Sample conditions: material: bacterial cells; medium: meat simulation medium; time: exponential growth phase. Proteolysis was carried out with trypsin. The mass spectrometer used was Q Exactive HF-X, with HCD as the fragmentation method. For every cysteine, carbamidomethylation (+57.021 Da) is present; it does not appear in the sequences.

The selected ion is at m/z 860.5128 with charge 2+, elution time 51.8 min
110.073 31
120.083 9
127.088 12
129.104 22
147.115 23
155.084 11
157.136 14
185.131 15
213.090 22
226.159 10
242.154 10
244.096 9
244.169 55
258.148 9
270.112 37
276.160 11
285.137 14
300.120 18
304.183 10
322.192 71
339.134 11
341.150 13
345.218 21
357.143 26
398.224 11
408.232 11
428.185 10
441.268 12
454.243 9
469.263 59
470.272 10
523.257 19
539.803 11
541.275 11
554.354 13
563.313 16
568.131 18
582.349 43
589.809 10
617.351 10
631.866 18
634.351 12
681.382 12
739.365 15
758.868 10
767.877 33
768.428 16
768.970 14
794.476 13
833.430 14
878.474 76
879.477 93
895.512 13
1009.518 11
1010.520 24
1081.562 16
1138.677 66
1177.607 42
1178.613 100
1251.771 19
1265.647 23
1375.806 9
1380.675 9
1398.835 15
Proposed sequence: ALHFLPVHYIAITPK
ID confidence: firm, 99%
Molecular formula: C85H130N20O18 | Monoisotopic mass: 1718.9872 Da | Backbone bonds with an ion: 9 of 14 | Precursor neutral mass: 1719.011 Da | Order not shown by the fragments: A1-L2, P6-Y9, I10-A11
Fragment annotation:
110.073 31 imm. H
120.083 9 imm. F
127.088 12 ?
129.104 22 y1-H2O
147.115 23 y1
155.084 11 ?
157.136 14 a2
185.131 15 b2
213.090 22 ?
226.159 10 y2-H2O
242.154 10 ?
244.096 9 ?
244.169 55 y2
258.148 9 ?
270.112 37 ?
276.160 11 ?
285.137 14 ?
300.120 18 ?
304.183 10 b3-H2O
322.192 71 b3
339.134 11 ?
341.150 13 ?
345.218 21 y3
357.143 26 ?
398.224 11 int LHF
408.232 11 ?
428.185 10 ?
441.268 12 a4
454.243 9 ?
469.263 59 b4
470.272 10 ?
523.257 19 ?
539.803 11 b9++
541.275 11 ?
554.354 13 a5
563.313 16 ?
568.131 18 ?
582.349 43 b5
589.809 10 ?
617.351 10 ?
631.866 18 b11++
634.351 12 ?
681.382 12 int PVHYIA
739.365 15 ?
758.868 10 ?
767.877 33 ?
768.428 16 ?
768.970 14 ?
794.476 13 ?
833.430 14 ?
878.474 76 ?
879.477 93 ?
895.512 13 ?
1009.518 11 ?
1010.520 24 ?
1081.562 16 ?
1138.677 66 y10
1177.607 42 ?
1178.613 100 ?
1251.771 19 y11
1265.647 23 ?
1375.806 9 b12
1380.675 9 ?
1398.835 15 y12
Likely interfering peptide: LAGPDSPAMPFASSIEK, 2+, precursor 859.44. Ions: 242.154: b3, 276.160: y2, 563.313: y5, 634.351: y6, 878.474: y8, 1009.518: y9, 1177.607: y11